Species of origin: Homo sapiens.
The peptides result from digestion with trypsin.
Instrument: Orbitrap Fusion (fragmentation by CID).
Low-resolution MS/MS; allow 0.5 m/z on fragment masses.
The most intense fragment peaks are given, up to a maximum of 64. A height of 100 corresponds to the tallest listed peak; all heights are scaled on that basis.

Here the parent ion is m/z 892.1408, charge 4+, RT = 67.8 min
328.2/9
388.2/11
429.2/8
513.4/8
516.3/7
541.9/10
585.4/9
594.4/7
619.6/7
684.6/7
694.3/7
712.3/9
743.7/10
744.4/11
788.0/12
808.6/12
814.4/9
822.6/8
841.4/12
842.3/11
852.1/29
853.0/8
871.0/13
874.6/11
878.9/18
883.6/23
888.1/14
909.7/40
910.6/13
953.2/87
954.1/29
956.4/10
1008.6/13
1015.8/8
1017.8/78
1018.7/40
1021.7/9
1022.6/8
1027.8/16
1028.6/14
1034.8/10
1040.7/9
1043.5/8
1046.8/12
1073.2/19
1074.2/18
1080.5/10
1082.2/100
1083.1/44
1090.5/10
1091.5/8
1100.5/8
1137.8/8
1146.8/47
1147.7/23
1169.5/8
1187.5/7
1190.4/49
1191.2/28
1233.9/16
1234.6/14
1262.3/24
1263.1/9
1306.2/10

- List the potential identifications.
  QAQTGPEEDSGSSEEESDSEEEAETLAQVKPSGK (0.99)

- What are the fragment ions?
  328.2 → b3+
388.2 → y4+
429.2 → b4+
516.3 → y5+
594.4 → b12++
694.3 → b7-H2O+
712.3 → b7+
808.6 → y15++
814.4 → y8+
841.4 → b8+
852.1 → y16++
871.0 → y25+++
909.7 → y17++
953.2 → y18++
956.4 → b9+
1017.8 → y19++
1027.8 → y29+++
1043.5 → b10+
1082.2 → y20++
1100.5 → b11+
1146.8 → y21++ or y33+++
1169.5 → b22++ or b12-H2O+
1187.5 → b12+
1190.4 → y22++
1233.9 → y23++
1262.3 → y24++

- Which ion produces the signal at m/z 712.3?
  The identity of the m/z 712.3 peak is b7+: the first 7 residues (QAQTGPE), charge 1+.

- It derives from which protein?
  Treacle protein (TCOF1, Q13428), residues 859 to 892.

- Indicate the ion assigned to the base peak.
  At m/z 1082.2: y20++, corresponding to the last 20 residues (EESDSEEEAETLAQVKPSGK), charge 2+.